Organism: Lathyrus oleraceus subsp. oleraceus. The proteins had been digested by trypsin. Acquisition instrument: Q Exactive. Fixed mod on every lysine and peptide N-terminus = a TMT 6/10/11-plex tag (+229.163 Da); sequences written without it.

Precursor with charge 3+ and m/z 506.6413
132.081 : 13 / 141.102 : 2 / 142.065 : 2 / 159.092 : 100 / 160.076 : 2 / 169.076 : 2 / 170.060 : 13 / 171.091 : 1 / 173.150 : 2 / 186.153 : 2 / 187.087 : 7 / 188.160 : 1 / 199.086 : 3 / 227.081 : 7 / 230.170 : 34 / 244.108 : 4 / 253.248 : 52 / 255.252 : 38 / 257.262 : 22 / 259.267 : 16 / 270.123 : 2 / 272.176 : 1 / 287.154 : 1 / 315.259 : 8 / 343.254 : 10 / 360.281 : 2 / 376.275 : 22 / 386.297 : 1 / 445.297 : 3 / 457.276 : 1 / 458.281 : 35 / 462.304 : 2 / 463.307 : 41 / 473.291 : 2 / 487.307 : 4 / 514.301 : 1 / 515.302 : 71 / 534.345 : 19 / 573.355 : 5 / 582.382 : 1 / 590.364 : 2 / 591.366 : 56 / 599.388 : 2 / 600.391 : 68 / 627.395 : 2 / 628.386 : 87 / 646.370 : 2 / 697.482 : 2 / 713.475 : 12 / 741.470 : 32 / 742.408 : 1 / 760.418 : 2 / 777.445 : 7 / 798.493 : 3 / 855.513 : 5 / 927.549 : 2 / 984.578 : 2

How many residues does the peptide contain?
Its length is 10 residues.

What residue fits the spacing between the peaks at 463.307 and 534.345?
The gap amounts to 71.038; the matching residue is alanine (A) at residue mass 71.037.

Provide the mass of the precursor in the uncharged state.
Taking the proton mass 1.00728 off the m/z and then multiplying by 3 gives 1516.902 Da.

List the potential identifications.
- LDGLLWGASK (confidence 99%)

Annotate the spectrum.
376.275: y1 | 463.307: y2 | 534.345: y3 | 591.366: y4 | 777.445: y5 | 343.254: b1 | 458.281: b2 | 515.302: b3 | 628.386: b4 | 741.470: b5 | 927.549: b6 | 984.578: b7 | 445.297: y2-H2O | 573.355: y4-H2O | 760.418: y5-NH3 | 315.259: a1 | 487.307: a3 | 600.391: a4 | 713.475: a5 | 244.108: internal-WG | 159.092: imm W | 230.170: intact tag

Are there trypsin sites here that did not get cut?
Missed cleavages: none.

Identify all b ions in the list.
b1, b2, b3, b4, b5, b6 and b7.